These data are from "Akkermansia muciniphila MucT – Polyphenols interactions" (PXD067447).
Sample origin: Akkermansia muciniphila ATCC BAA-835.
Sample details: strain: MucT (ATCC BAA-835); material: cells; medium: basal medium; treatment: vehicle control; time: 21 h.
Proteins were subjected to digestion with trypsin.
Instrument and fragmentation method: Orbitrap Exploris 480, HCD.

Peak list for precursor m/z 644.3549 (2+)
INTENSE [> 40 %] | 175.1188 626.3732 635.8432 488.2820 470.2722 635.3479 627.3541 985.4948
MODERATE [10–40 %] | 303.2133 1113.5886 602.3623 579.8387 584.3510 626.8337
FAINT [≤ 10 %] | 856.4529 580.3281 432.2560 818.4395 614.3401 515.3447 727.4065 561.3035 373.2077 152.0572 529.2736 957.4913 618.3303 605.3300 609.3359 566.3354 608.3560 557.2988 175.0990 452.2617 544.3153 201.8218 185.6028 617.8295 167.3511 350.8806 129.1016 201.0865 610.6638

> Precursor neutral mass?
Taking the proton mass 1.00728 off the m/z and then multiplying by 2 gives 1286.695 Da.

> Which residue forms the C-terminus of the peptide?
Arginine (R)

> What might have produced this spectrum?
1. EALRKEEEKR [99%]

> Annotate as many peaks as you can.
y(1) = 175.1188 | y(2) = 303.2133 | y(3) = 432.2560 | y(4) = 561.3035 | y(6) = 818.4395 | y(8)^2 = 544.3153 | y(9)^2 = 579.8387 | b(2) = 201.0865 | b(4) = 470.2722 | b(6) = 727.4065 | b(7) = 856.4529 | b(8) = 985.4948 | b(9) = 1113.5886 | b(9)^2 = 557.2988 | b(4)-H2O = 452.2617 | precursor-H2O^2 = 635.3479 | precursor-NH3^2 = 635.8432

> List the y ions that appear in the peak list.
y1, y2, y3, y4, y6, y8 and y9.